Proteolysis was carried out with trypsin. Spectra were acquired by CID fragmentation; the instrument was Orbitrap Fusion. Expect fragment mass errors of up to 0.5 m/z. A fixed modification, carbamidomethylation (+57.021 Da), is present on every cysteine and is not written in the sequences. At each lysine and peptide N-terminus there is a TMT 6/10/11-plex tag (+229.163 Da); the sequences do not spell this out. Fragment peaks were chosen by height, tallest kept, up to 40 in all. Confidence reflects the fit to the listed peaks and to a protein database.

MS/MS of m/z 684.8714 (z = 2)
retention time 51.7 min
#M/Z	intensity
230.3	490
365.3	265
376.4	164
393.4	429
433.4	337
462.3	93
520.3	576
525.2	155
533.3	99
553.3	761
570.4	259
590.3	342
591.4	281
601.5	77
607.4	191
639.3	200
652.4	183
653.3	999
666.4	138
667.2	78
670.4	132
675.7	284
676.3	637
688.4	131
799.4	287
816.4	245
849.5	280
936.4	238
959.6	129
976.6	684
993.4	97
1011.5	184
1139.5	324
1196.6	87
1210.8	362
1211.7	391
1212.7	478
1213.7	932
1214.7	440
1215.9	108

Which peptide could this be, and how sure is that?
* YCQPASGK (99%)

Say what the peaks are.
365.3 a1+, 376.4 y1+, 393.4 b1+, 433.4 y2+, 520.3 y3+, 525.2 a2+, 553.3 b2+, 591.4 y4+, 653.3 a3+, 670.4 y5-H2O+, 676.3 p-H2O++, 688.4 y5+, 799.4 y6-NH3+, 816.4 y6+, 849.5 b5+, 936.4 b6+, 959.6 y7-NH3+, 976.6 y7+, 993.4 b7+

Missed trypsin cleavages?
No, none.

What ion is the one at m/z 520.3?
The ion at m/z 520.3 is y3+, corresponding to the last 3 residues (SGK), charge 1+.

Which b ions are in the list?
b1, b2, b5, b6 and b7.